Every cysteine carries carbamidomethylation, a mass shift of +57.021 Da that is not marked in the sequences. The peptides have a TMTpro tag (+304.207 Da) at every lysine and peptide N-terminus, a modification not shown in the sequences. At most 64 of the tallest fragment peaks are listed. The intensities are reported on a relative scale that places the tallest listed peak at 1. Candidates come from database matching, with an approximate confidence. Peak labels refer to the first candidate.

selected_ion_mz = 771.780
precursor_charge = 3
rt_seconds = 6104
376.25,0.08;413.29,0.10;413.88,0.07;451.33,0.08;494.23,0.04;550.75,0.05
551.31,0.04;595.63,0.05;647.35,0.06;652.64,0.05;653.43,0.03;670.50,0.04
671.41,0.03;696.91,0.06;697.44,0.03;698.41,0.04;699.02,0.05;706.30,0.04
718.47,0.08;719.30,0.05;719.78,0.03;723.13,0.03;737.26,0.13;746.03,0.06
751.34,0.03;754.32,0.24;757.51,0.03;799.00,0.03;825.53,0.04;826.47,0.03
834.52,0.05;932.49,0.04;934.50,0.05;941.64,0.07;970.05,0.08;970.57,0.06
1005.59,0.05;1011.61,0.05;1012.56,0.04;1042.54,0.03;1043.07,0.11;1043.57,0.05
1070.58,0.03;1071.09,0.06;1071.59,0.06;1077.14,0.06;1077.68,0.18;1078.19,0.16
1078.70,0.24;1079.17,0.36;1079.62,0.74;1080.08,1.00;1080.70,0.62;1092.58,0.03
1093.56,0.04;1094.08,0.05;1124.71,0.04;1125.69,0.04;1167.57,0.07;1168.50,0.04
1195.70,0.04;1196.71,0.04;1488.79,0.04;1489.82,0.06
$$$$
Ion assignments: 451.33 [y1 +K]; 754.32 [y3 +FR]; 825.53 [y4 +A]; 413.29 [y4(2+)]; 1011.61 [y6 +AD]; 1124.71 [y7 +L]; 1195.70 [y8 +A]; 376.25 [b1 +A]; 647.35 [b4 +AAE]; 718.47 [b5 +A]; 1005.59 [b7 +WT]; 1488.79 [b12]; 826.47 [y4 isotope]; 1196.71 [y8 isotope]
Suggested sequence: AAAEAWTLALADAFRK
Conf.: 90%
Calculated mass: 2312.3138 Da | Matched intensity: 15% | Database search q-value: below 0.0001 | Stretches of unproven order: A2-E4, W6-T7, A11-D12, F14-R15

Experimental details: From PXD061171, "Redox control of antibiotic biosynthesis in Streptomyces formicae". The sample was obtained from Streptomyces formicae. Sample details: material: whole-cell biomass; medium: SFM agar; time: 5 days growth. Enzymatic digestion was performed using trypsin. The fragmentation method was CID, and the measurements were made on Orbitrap Eclipse. Fragment m/z values are accurate only to about 0.5.